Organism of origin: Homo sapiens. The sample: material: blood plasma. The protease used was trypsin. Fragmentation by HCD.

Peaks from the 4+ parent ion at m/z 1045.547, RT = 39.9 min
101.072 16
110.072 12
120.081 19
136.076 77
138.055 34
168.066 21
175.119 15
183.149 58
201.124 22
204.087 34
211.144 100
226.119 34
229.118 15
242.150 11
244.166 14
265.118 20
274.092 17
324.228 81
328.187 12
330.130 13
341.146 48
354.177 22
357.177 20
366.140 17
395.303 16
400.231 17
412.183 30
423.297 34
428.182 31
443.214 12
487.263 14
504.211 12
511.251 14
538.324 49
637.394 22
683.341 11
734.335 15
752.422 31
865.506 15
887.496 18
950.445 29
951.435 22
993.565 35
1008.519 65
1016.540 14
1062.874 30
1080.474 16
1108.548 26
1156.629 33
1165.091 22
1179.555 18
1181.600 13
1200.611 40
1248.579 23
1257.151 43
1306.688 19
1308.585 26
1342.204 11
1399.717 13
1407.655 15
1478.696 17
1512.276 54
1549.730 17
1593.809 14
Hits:
  PLLVDVDLQYPQDAVLALTQNHHKQYYEGSEIVVAGR - 0.99
Modifications: none
Monoisotopic mass: 4178.1437 Da
Cleavages seen: 19 of 36
Precursor neutral mass: 4178.159 Da
Fragment matches: y1 175.119 | y9 887.496 | y10 1016.540 | y19++ 1108.548 | y20++ 1165.091 | y21++ 1200.611 | y22++ 1257.151 | y23++ 1306.688 | y24++ 1342.204 | y25++ 1399.717 | y27++ 1512.276 | y27+++ 1008.519 | y28++ 1593.809 | y28+++ 1062.874 | y31+++ 1181.600 | b2 211.144 | b3 324.228 | b4 423.297 | b5 538.324 | b6 637.394 | b7 752.422 | b8 865.506 | b9 993.565 | b10 1156.629 | a2 183.149 | a4 395.303 | int(DL-CO) 201.124 | int(PQ) 226.119 | int(DL) 229.118 | int(LQ) 242.150 | int(LVD) 328.187 | int(DVD) 330.130 | int(PQD) 341.146 | int(DLQ) 357.177 | int(PQDA) 412.183 | int(DVDL) 443.214 | int(YPQD) 504.211 | int(PQDAV) 511.251 | immonium Q 101.072 | immonium H 110.072 | immonium Y 136.076